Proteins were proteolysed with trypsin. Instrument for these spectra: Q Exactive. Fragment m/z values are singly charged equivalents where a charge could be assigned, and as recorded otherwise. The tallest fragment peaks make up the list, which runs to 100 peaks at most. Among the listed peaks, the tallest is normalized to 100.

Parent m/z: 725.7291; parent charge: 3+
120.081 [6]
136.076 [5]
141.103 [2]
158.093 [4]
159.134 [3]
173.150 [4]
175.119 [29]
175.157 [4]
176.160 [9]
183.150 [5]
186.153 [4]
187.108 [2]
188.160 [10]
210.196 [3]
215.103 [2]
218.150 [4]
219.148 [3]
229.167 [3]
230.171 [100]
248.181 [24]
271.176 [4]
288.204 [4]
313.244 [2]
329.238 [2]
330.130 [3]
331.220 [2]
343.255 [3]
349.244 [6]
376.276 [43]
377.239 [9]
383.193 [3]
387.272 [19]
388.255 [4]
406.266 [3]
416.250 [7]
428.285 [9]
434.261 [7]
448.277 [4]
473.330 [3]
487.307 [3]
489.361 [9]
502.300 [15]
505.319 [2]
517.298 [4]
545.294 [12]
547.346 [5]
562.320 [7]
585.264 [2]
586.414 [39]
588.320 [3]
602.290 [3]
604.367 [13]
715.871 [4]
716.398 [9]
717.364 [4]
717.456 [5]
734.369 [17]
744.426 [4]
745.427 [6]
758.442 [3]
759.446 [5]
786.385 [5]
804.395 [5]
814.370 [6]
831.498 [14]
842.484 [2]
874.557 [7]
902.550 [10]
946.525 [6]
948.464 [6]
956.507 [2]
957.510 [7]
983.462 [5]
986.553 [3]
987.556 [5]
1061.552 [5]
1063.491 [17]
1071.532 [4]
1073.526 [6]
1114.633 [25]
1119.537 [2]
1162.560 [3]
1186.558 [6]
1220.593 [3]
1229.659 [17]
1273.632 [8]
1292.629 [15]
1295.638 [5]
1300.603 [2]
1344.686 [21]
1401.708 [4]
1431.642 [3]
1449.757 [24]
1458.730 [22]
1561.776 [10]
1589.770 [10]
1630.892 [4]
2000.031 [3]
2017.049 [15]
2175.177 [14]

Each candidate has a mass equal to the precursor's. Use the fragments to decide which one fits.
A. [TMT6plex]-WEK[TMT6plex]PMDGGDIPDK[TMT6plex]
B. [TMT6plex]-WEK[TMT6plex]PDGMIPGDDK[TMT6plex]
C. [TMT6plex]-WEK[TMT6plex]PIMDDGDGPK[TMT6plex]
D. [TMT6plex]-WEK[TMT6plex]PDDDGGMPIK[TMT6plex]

D, namely [TMT6plex]-WEK[TMT6plex]PDDDGGMPIK[TMT6plex].

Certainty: high
Fragment matches: 376.276 (y1+); 489.361 (y2+); 586.414 (y3+); 717.456 (y4+); 831.498 (y6+); 946.525 (y7+); 1061.552 (y8+); 1273.632 (y10+); 1630.892 (y11+); 416.250 (b1+); 545.294 (b2+); 902.550 (b3+); 1114.633 (b5+); 1229.659 (b6+); 1344.686 (b7+); 1401.708 (b8+); 1458.730 (b9+); 1589.770 (b10+); 786.385 (b10-H2O++); 388.255 (a1+); 517.298 (a2+); 874.557 (a3+); 1561.776 (a10+); 2175.177 (parent+); 230.171 (whole tag)